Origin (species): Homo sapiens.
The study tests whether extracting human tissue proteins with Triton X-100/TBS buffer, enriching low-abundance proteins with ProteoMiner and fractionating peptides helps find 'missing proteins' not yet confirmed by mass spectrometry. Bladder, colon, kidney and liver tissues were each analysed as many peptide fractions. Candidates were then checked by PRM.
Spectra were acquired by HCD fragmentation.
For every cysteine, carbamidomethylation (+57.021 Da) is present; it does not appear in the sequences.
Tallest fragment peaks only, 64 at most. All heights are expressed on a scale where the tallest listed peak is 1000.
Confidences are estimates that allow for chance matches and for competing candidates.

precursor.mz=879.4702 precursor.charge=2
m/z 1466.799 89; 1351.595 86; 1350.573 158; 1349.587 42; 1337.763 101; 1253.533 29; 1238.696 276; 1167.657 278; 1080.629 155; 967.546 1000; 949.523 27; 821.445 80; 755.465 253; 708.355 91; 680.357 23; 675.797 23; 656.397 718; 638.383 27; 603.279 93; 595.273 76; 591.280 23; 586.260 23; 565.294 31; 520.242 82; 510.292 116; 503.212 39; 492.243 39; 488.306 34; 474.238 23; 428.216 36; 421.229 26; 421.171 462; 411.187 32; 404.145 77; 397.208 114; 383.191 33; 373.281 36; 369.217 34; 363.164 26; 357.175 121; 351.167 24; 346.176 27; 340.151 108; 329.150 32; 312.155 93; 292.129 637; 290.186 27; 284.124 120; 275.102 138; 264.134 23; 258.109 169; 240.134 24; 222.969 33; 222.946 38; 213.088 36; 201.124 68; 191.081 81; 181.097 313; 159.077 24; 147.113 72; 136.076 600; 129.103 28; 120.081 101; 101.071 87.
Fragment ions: 101.071 is imm(Q), 129.103 is y1-H2O, 136.076 is imm(Y), 147.113 is y1, 159.077 is internal AS, 201.124 is internal SL, 213.088 is internal PD, 258.109 is internal QE, 264.134 is a2, 275.102 is b2-NH3, 284.124 is internal PAD, 292.129 is b2, 312.155 is internal PDV, 357.175 is internal QEV, 373.281 is y3, 383.191 is internal DVPA, 397.208 is internal PADL, 404.145 is b3-NH3, 421.171 is b3, 428.216 is internal QEVA, 488.306 is y4, 492.243 is a4, 503.212 is b4-NH3, 510.292 is internal PADLL, 520.242 is b4, 591.280 is b5, 595.273 is internal PDVPAD, 638.383 is y6-H2O, 656.397 is y6, 755.465 is y7, 967.546 is y9, 1080.629 is y10, 1167.657 is y11, 1238.696 is y12, 1337.763 is y13, 1466.799 is y14
Proposed sequence: YQEVASLPDVPADLLK
Confidence: 99%
Close rivals: none close
Modifications: none; Formula: C80H128N18O26; Calculated monoisotopic mass: 1756.9247 Da; Backbone bonds with an ion: 11 of 15; Observed mass: 1756.926 Da; Order not fixed by the main ion series: Y1-Q2, P8-D9, P11-A12